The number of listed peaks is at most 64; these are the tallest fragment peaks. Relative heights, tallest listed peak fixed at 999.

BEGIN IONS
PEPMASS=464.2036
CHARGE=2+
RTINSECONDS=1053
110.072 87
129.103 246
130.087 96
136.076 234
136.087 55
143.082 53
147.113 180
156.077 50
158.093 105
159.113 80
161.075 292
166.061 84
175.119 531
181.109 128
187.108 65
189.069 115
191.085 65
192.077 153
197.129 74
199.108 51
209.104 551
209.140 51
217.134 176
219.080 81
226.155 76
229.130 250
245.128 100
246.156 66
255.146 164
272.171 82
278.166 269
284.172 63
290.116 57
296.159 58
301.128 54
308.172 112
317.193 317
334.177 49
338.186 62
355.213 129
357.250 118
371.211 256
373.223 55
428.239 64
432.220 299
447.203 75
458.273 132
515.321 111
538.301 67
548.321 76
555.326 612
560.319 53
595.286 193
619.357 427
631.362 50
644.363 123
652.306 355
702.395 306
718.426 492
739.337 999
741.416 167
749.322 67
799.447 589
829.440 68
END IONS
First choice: GMSGYDAAR
ID confidence: very high
Modified residues: none | Molecular formula: C37H58N12O14S | Error: +1.1 ppm | Intensity explained: 33% | Bond coverage: 7 of 8 | Measured neutral mass: 926.393 Da | Residues whose order the peaks leave open: G1-M2
Fragment matches:
m/z 175.119: y1
m/z 246.156: y2
m/z 317.193: y3
m/z 432.220: y4
m/z 595.286: y5
m/z 652.306: y6
m/z 739.337: y7
m/z 189.069: b2
m/z 158.093: y1-17
m/z 229.130: y2-17
m/z 161.075: a2
m/z 136.076: immonium Y
Further peaks fit a co-eluting peptide: AHVAYIPR/2 at m/z 463.76, with b2 209.104, y2 272.171, b3 308.172, y4 548.321, y5 619.357, y6 718.426

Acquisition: The analysed material came from Moorella thermoacetica ATCC 39073. Recorded for this sample: strain: ATCC 39073. Cleaved with trypsin. Tandem mass spectra were obtained on Orbitrap Fusion Lumos by means of HCD fragmentation.